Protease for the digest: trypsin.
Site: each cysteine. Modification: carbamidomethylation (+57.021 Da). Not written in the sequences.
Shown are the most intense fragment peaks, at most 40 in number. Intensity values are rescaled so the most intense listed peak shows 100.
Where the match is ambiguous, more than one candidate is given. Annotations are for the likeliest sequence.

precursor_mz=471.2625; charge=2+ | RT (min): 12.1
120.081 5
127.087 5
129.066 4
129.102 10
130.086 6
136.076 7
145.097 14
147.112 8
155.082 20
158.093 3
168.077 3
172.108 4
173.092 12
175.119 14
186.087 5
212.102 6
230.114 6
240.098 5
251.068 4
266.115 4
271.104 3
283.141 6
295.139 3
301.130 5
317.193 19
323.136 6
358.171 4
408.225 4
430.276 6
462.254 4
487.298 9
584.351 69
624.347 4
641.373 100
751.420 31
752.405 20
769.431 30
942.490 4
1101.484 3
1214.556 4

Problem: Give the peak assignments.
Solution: y1 +R = 175.119; y3 +AA = 317.193; y4 +L = 430.276; y5 +G = 487.298; y6 +P = 584.351; y7 +G = 641.373; y8 +Q = 769.431; b2 +AT = 173.092; b4 +QG = 358.171; y1-NH3 = 158.093; y7-NH3 = 624.347; y8-NH3 = 752.405; b2-H2O = 155.082; b3-H2O = 283.141; a2 = 145.097; precursor-H2O^2+ = 462.254; int. QG = 186.087; int. GPG = 212.102; int. TQ = 230.114

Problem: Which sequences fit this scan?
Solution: ATQGPGLAAR
Confidence: 0.99

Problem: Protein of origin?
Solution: LEM domain-containing protein 2 (LEMD2, Q8NC56), residues 151 to 160.